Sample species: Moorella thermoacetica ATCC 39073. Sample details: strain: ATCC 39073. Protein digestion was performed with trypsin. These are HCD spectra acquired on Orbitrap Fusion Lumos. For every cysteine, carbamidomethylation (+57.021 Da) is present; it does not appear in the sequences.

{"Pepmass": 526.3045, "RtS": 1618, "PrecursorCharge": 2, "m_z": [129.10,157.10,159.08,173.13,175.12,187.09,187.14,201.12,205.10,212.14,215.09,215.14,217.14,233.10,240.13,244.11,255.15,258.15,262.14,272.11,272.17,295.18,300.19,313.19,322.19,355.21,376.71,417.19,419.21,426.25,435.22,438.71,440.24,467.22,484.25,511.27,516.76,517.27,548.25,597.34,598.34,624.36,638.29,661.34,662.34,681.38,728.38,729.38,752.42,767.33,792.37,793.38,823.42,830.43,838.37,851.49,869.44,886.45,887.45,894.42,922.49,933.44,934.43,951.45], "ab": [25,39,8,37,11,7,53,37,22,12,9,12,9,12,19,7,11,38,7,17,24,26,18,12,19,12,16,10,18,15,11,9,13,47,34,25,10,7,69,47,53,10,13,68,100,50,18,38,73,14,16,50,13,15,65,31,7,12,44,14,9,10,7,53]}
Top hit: SLVAGLAAHGR (0.99)
Mods: none
Molecular formula: C45H78N16O13
Monoisotopic mass: 1050.5934 Da
Precursor mass error: +1.0 ppm
Matched intensity: 22%
Bonds covered: 7 of 10
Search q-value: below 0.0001
Precursor neutral mass: 1050.594 Da
Fragment ions:
mz,ion
173.13,a2
175.12,y1
201.12,b2
300.19,b3
313.19,int AGLA
376.71,y8 2+
426.25,y9 2+
440.24,y4
511.27,y5
624.36,y6
681.38,y7
752.42,y8
851.49,y9
Apparently also in the isolation window: VGTMIEM[+15.9949]PR, 2+, precursor 525.26. Ions: b2 157.10, b3 258.15, y2 272.17, y3 419.21, y4 548.25, y5 661.34, y6 792.37